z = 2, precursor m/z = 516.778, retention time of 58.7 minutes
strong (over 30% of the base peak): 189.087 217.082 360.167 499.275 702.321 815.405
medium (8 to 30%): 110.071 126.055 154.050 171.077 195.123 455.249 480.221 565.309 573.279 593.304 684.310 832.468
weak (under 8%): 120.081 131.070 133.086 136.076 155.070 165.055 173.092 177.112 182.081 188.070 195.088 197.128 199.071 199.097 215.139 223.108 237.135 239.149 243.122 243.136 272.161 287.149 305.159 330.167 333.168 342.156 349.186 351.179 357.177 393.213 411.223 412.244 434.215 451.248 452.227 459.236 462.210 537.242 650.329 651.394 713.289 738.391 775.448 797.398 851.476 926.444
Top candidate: AEGPNRLLY
Estimated probability: 90%
Other candidates: none
Mods: none
Share of listed intensity explained: 5%
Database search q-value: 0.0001
Organism: Homo sapiens
Stretches of unproven order: A1-E2, P4-L7
Identified fragments:
- 136.076: immonium Y
- 173.092: a2
- 182.081: y1
- 738.391: b7
- 775.448: y6
- 832.468: y7
- 851.476: b8
Likely co-fragmented peptide: SEIENVHGF (2+), giving b2 217.082, y2 223.108, b3 330.167, y3 360.167, y4 459.236, y5 573.279, y6 702.321, y7 815.405

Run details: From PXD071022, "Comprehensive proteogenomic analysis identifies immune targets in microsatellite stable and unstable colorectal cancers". The sample under study is from Homo sapiens. Experimental condition: material: primary tumor tissue (sigmoid colon); clinical group: colon adenocarcinoma; extract: HLA class I peptides (W6/32 immunoprecipitation). No enzymatic digestion preceded the measurement of these peptides. MS instrument: Orbitrap Ascend.